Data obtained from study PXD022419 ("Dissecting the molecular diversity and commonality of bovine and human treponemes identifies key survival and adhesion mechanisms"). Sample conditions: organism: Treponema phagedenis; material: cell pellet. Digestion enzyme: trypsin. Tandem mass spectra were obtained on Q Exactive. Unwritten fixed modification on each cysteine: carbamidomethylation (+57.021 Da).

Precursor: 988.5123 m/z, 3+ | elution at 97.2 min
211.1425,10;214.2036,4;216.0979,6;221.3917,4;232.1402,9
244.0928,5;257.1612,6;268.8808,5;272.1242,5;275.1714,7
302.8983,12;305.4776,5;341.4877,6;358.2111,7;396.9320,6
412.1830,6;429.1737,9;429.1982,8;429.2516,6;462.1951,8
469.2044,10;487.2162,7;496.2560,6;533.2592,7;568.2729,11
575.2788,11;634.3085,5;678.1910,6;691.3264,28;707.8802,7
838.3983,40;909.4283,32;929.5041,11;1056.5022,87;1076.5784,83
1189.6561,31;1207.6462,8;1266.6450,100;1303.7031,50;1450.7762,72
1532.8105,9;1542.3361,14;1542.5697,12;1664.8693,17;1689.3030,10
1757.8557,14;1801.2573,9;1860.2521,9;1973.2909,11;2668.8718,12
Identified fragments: int PI (211.1425) | int GGT (216.0979) | y2-H2O (257.1612) | b3 (272.1242) | y2 (275.1714) | int FPI (358.2111) | b5-H2O (412.1830) | int PIFA (429.2516) | b6-H2O (469.2044) | b6 (487.2162) | y4 (533.2592) | b7-H2O (568.2729) | y5 (634.3085) | y6 (691.3264) | y7 (838.3983) | y8 (909.4283) | y9 (1056.5022) | y11 (1266.6450) | b17-H2O (1532.8105) | y16 (1757.8557)
Proposed peptide: VDGGTGVILSAHVSLGSFPIFAFGTEEQK, 90%
Molecular formula: C135H207N33O42; Theoretical neutral mass: 2962.5076 Da; Precursor mass error: +2.5 ppm; Intensity explained: 47%; Backbone bonds with an ion: 11 of 28; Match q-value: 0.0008; Precursor neutral mass: 2962.515 Da; Stretches of unproven order: V1-G3, G4-G6, V7-V13, S14-F18, P19-I20, Q28-K29
Apparently also in the isolation window: ANQDVFNIFLQILDDGR, 2+, precursor 989.51. Ions: y2 (232.1402) | b4 (429.1737) | y4 (462.1951) | y5 (575.2788) | y8 (929.5041) | y9 (1076.5784) | y10 (1189.6561) | y11 (1303.7031) | y12 (1450.7762) | y14 (1664.8693)